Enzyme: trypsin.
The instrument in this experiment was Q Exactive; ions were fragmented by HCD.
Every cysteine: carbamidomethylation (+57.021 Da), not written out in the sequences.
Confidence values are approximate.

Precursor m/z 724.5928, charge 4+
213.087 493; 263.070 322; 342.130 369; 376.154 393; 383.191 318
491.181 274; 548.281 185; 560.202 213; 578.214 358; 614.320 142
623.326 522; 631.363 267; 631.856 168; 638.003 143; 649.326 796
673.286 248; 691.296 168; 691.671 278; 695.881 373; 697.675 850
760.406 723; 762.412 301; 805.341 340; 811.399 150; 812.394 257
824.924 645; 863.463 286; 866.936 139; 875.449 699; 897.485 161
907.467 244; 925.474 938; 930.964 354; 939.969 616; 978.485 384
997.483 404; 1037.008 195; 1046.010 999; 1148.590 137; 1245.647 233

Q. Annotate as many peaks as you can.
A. internal PD 213.087, b2 263.070, internal PDE 342.130, b3 376.154, b4 491.181, b5-H2O 560.202, b5 578.214, y10^2 631.363, b6-H2O 673.286, b6 691.296, y11^2 695.881, y17^3 697.675, y12^2 760.406, b7 805.341, y13^2 824.924, y14-NH3^2 866.936, y14^2 875.449, y15-H2O^2 930.964, y15^2 939.969, y16^2 997.483, y17-H2O^2 1037.008, y17^2 1046.010

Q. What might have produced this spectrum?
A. M[Oxidation]DLDSINPDETEEEFQNRVNSIRK
Confidence in the match: near certain
Not ruled out: none found

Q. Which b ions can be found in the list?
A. b2, b3, b4, b5, b6 and b7.

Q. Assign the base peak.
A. The ion y17^2 gives the peak at m/z 1046.010; it corresponds to the last 17 residues (PDETEEEFQNRVNSIRK), charge 2+.

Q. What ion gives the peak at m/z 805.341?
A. m/z 805.341 is identified as b7, representing the first 7 residues (MDLDSIN), charge 1+.